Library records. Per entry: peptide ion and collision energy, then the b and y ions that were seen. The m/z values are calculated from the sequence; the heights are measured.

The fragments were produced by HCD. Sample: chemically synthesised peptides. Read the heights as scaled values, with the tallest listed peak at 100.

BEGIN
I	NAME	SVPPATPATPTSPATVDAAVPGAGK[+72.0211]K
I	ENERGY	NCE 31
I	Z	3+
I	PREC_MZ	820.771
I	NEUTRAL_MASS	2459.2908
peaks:
147.11|40 (y1)
187.11|4 (b2)
284.16|5 (b3)
381.21|2 (b4)
404.25|4 (y3)
475.29|51 (y4)
553.30|8 (b6)
629.36|100 (y6)
721.39|6 (b8)
728.43|16 (y7)
799.47|15 (y8)
819.94|2 (y17^2+)
870.50|9 (y9)
919.49|1 (b10)
985.53|23 (y10)
1040.55|1 (y22^2+)
1084.60|3 (y11)
1107.57|1 (b12)
1185.65|1 (y12)
1275.66|1 (b14)
1376.71|2 (b15)
END

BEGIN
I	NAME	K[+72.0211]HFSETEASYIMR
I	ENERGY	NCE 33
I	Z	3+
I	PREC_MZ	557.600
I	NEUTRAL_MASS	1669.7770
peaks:
175.12|100 (y1)
243.13|7 (b3^2+)
306.16|7 (y2)
338.18|42 (b2)
419.24|15 (y3)
485.25|7 (b3)
572.28|9 (b4)
582.31|18 (y4)
669.34|31 (y5)
740.38|23 (y6)
869.42|6 (y7)
931.42|8 (b7)
END

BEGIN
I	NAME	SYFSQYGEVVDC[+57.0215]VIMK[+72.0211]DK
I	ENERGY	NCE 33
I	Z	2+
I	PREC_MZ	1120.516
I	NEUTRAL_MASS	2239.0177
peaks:
147.11|21 (y1)
251.10|100 (b2)
262.14|40 (y2)
398.17|47 (b3)
462.26|73 (y3)
485.20|10 (b4)
593.30|93 (y4)
613.26|8 (b5)
706.38|66 (y5)
805.45|19 (y6)
1464.71|17 (y12)
1842.86|7 (y15)
END

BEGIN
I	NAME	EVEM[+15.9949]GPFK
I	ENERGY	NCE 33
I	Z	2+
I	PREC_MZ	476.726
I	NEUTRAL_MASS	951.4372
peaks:
147.11|61 (y1)
229.12|12 (b2)
294.18|16 (y2)
391.23|28 (y3)
448.26|100 (y4)
595.29|38 (y5)
724.33|61 (y6)
823.40|5 (y7)
END

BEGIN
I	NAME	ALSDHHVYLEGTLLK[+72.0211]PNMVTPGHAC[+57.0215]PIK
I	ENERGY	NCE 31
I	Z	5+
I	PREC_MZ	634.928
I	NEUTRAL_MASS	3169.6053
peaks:
147.11|30 (y1)
185.13|42 (b2)
260.20|12 (y2)
294.66|9 (y5^2+)
357.25|16 (y3)
387.19|10 (b4)
389.19|2 (b10^3+)
391.70|14 (y7^2+)
462.22|11 (b8^2+)
517.27|12 (b14^3+)
518.76|10 (b9^2+)
524.25|10 (b5)
583.29|23 (b10^2+)
588.32|1 (y5)
605.81|9 (y11^2+)
611.80|24 (b11^2+)
616.67|7 (y16^3+)
650.35|5 (y17^3+)
661.31|9 (b6)
662.32|100 (b12^2+)
669.36|4 (y18^3+)
711.36|4 (y13^2+)
718.86|56 (b13^2+)
760.37|9 (b7)
775.40|31 (b14^2+)
782.40|7 (y7)
875.46|13 (b15^2+)
923.44|9 (b8)
1036.52|13 (b9)
1068.05|4 (y19^2+)
1165.56|10 (b10)
1222.59|7 (b11)
1223.63|2 (b22^2+)
1323.63|5 (b12)
1436.72|4 (b13)
1450.23|1 (y25^2+)
END

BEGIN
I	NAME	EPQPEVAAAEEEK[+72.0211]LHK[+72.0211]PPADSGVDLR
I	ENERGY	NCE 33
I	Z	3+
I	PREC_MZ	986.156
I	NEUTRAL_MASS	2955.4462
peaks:
175.12|14 (y1)
227.10|26 (b2)
288.20|46 (y2)
355.16|12 (b3)
513.76|6 (y10^2+)
646.35|23 (y6)
903.47|7 (y15^2+)
929.47|9 (y9)
1026.52|100 (y10)
1032.52|7 (y17^2+)
1068.03|13 (y18^2+)
1103.55|15 (y19^2+)
1139.07|16 (y20^2+)
1188.61|7 (y21^2+)
1226.64|19 (y11)
1301.65|15 (y23^2+)
1363.70|16 (y12)
END